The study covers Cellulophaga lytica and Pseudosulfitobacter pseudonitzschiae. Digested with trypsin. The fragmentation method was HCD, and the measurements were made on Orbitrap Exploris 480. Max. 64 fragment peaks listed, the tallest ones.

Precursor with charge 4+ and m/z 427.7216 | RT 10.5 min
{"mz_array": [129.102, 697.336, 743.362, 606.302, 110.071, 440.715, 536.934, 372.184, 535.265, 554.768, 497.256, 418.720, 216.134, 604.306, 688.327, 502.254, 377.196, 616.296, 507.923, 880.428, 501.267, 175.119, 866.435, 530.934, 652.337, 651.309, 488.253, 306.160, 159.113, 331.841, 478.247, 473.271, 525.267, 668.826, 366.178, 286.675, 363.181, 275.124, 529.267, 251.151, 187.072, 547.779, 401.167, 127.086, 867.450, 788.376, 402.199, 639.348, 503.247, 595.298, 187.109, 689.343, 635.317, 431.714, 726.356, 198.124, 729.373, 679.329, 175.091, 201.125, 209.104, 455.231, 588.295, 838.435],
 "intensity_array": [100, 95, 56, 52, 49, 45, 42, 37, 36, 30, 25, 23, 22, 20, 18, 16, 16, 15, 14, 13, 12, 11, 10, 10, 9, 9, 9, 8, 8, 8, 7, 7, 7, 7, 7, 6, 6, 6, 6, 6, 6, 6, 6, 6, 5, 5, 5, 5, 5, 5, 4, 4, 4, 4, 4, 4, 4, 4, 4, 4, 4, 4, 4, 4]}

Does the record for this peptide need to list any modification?
No.

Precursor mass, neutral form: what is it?
1706.857 Da, where the mass equals 4 times (m/z − 1.00728).

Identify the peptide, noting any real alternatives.
VSKGEVDIHHAGTAMR - 0.99

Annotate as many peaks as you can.
175.119 (y1), 306.160 (y2), 377.196 (y3), 478.247 (y4), 535.265 (y5), 606.302 (y6), 743.362 (y7), 372.184 (y7^2), 880.428 (y8), 440.715 (y8^2), 497.256 (y9^2), 331.841 (y9^3), 554.768 (y10^2), 604.306 (y11^2), 668.826 (y12^2), 697.336 (y13^2), 507.923 (y14^3), 536.934 (y15^3), 187.109 (b2), 501.267 (b5), 588.295 (y6-18), 363.181 (y7-18^2), 431.714 (y8-18^2), 488.253 (y9-18^2), 595.298 (y11-18^2), 688.327 (y13-18^2), 159.113 (a2), 473.271 (a5), 187.072 (int GE), 198.124 (int SK-18), 209.104 (int HA), 216.134 (int SK), 251.151 (int IH), 275.124 (int HH), 366.178 (int DIH), 401.167 (int GEVD), 402.199 (int SKGE), 110.071 (imm. H)